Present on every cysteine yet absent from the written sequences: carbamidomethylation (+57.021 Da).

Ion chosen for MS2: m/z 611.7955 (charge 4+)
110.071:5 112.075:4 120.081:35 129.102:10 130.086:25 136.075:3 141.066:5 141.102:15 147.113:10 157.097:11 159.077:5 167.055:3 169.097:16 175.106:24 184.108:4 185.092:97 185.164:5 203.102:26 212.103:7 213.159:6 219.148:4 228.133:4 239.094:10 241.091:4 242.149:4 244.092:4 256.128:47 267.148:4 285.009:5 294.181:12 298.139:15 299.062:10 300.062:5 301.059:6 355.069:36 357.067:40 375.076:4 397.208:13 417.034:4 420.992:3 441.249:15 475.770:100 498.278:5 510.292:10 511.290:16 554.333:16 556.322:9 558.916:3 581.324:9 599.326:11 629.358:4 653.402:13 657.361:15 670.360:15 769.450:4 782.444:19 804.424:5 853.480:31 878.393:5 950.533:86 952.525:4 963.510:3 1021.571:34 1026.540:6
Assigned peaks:
498.278 y4
599.326 y5
670.360 y6
1026.540 y10
878.393 b8
581.324 y5-18
110.071 imm H
120.081 imm F
ID: KAEEGTFDM(+15.99)FFVGDALATSVHR 60%; something else 40%

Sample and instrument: The peptides result from digestion with trypsin. Fragment spectra were generated by HCD and measured on Q Exactive.